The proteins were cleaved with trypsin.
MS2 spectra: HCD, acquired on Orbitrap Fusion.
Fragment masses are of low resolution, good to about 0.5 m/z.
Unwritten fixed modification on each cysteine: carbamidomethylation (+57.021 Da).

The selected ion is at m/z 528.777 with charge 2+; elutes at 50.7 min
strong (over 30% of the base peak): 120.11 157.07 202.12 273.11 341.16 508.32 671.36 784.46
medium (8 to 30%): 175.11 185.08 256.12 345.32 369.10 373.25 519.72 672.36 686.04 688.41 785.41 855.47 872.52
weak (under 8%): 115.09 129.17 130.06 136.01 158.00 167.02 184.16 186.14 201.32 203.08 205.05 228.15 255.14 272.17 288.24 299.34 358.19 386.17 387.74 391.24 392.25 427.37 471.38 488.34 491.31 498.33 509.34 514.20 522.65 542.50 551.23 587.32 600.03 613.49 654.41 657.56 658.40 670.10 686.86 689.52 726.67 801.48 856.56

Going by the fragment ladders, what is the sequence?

The precursor ion (m/z 528.777, charge 2+) has a neutral mass of 1055.539 Da.

The y ions, taken from the C-terminus, build up from water plus a proton (19.018):
y1 175.11: +156.09 = R
y2 288.24: +113.13 = L/I
y3 345.32: +57.08 = G
y4 508.32: +163.00 = Y
y5 671.36: +163.04 = Y
y6 784.46: +113.10 = L/I
y7 855.47: +71.01 = A
Delta (MH+ - last y): 201.08 = possibly N + S (order not shown)

For the b series, read from the N-terminus and start from a proton (1.007):
b2 202.12: +201.11 = possibly N + S (order not shown)
b3 273.11: +70.99 = A
b4 386.17: +113.06 = L/I

Putting the steps together: [201.11]ALYYGLR. This is not a full sequence. L stands for leucine or isoleucine, which have the same mass.

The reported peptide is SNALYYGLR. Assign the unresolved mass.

The gap of 201.11 is SN, calculated 201.075.
Total: 1055.540 Da calculated, 1055.539 Da from the precursor.

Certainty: secure
Peak assignments: 136.01: imm. Y; 157.07: y1-H2O; 175.11: y1; 184.16: b2-H2O; 185.08: b2-NH3; 202.12: b2; 255.14: b3-H2O; 256.12: b3-NH3; 273.11: b3; 288.24: y2; 345.32: y3; 358.19: a4; 369.10: b4-NH3; 386.17: b4; 491.31: y4-NH3; 508.32: y4; 509.34: y4 isotope; 519.72: p-H2O++; 654.41: y5-NH3; 671.36: y5; 672.36: y5 isotope; 784.46: y6; 785.41: y6 isotope; 855.47: y7; 856.56: y7 isotope